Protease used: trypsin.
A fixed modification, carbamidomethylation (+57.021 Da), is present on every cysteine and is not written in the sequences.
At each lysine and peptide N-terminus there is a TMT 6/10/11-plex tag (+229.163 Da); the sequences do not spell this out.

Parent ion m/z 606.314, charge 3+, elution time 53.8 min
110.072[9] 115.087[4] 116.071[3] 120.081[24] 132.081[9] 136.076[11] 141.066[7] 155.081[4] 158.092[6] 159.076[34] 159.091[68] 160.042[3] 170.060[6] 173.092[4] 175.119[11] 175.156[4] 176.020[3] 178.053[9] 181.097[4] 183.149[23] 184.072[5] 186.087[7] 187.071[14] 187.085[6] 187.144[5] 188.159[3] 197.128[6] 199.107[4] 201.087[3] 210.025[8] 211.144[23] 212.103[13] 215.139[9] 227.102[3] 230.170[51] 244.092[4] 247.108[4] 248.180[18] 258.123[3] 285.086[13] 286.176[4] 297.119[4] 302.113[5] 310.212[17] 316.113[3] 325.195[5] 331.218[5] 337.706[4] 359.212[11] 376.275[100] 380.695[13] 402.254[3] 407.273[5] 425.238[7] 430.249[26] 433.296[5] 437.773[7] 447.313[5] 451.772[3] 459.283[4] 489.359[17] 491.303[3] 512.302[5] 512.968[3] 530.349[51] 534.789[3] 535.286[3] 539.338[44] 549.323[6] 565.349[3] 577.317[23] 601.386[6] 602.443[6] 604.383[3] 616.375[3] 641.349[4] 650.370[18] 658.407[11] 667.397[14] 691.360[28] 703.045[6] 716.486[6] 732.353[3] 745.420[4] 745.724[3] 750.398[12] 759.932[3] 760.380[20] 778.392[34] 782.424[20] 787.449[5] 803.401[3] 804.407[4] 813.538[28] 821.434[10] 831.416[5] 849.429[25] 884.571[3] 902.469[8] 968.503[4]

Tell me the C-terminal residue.
K = lysine.

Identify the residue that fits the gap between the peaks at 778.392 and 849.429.
Observed difference: 71.037. Matching residue: alanine (A). Residue mass: 71.037.

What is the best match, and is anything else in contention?
1. EAFNSAWDQYK (confidence 99%)

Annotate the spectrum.
ion	m/z
Imm-F	120.081
Imm-Y	136.076
internal SA-H2O	141.066
internal SA	159.076
Imm-W	159.091
whole tag	230.170
internal DQ	244.092
internal AW	258.123
internal WD	302.113
a(1)	331.218
b(1)	359.212
y(1)	376.275
a(2)	402.254
b(2)	430.249
y(2)	539.338
a(3)	549.323
b(3)	577.317
y(3)-NH3	650.370
y(3)	667.397
b(4)	691.360
a(5)	750.398
b(5)-H2O	760.380
b(5)	778.392
y(4)	782.424
a(6)	821.434
b(6)-H2O	831.416
b(6)	849.429
y(5)	968.503

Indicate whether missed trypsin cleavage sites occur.
None were missed.

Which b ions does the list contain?
b1, b2, b3, b4, b5 and b6.

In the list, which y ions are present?
y1, y2, y3, y4 and y5.